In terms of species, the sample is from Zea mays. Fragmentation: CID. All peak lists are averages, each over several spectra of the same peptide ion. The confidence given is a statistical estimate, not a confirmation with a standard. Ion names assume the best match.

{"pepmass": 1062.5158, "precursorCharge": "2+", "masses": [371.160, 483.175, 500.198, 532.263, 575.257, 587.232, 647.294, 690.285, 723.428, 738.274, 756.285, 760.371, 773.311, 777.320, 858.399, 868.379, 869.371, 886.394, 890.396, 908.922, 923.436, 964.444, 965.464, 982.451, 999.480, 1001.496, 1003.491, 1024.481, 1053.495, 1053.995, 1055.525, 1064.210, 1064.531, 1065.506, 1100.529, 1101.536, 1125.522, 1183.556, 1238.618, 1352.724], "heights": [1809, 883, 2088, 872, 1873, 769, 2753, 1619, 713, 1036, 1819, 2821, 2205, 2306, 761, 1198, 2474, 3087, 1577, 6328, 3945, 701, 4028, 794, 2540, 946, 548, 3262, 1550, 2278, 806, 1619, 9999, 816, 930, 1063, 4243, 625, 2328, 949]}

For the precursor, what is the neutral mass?
Taking the proton mass 1.00728 off the m/z and then multiplying by 2 gives 2123.017 Da.

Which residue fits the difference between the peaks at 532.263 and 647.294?
A residue mass of 115.027, that of aspartate (D), matches the observed gap of 115.031.

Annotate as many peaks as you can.
532.26 = y4, 647.29 = y5, 760.37 = y6, 923.44 = y7, 1024.48 = y8, 1125.52 = y9, 1238.62 = y10, 371.16 = b4, 500.20 = b5, 587.23 = b6, 773.31 = b7, 886.39 = b8, 999.48 = b9, 1100.53 = b10, 483.18 = b5-NH3, 756.29 = b7-NH3, 868.38 = b8-H2O, 869.37 = b8-NH3, 982.45 = b9-NH3, 1183.56 = b11-H2O, 858.40 = a8, 1053.50 = precursor-H2O^2, 1054.00 = precursor-NH3^2, 1101.54 = b10 M+1

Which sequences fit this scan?
ANNAESWLLTTYLDEEVR
How sure: almost certain, 99%

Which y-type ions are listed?
y4, y5, y6, y7, y8, y9 and y10.